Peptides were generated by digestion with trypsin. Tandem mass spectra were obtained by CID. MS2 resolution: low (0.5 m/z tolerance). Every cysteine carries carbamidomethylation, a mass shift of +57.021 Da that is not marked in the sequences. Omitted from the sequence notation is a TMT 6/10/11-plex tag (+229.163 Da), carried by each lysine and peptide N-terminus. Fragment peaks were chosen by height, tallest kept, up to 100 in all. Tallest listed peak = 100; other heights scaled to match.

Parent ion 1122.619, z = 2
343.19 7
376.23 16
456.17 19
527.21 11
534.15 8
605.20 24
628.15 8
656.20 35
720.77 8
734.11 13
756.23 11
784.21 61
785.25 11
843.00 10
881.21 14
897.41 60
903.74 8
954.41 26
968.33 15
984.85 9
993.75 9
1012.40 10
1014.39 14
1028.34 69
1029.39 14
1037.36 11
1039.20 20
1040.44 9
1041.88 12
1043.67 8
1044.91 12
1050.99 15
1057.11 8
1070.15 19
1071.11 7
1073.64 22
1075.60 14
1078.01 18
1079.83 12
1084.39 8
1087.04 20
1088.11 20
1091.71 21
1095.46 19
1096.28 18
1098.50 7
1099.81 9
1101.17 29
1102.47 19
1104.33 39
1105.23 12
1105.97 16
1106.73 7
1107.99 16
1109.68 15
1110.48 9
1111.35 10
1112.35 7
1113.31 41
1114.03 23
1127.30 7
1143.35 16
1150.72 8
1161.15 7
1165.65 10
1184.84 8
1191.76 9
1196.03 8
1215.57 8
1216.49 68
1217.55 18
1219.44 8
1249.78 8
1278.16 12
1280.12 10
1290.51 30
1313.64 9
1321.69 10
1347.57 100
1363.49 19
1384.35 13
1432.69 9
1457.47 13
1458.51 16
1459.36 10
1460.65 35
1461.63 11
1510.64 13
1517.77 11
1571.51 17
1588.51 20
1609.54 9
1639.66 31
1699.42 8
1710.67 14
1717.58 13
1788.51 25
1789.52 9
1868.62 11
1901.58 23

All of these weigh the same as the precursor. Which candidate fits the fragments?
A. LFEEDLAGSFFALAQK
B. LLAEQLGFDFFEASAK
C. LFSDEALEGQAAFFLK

LLAEQLGFDFFEASAK, choice B. Matches (b and y ions) = 6 for A, 28 for B and 7 for C.

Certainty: 99%
Ions assigned: 1347.57 y10; 1028.34 y7; 1216.49 b9; 784.21 b5; 897.41 b6; 1113.31 precursor-H2O++; 1460.65 y11; 656.20 b4; 1639.66 b12; 1290.51 y9; 954.41 b7; 605.20 y4; 1588.51 y12; 456.17 b2; 1363.49 b10; 1217.55 b9 M+1; 1143.35 y8; 376.23 y1; 1710.67 b13; 881.21 y6; 1029.39 y7 M+1; 1717.58 y13; 734.11 y5; 1510.64 b11; 785.25 b5 M+1; 527.21 b3; 756.23 a5; 1461.63 y11 M+1; 628.15 a4; 534.15 y3; 1084.39 b8-NH3; 343.19 b1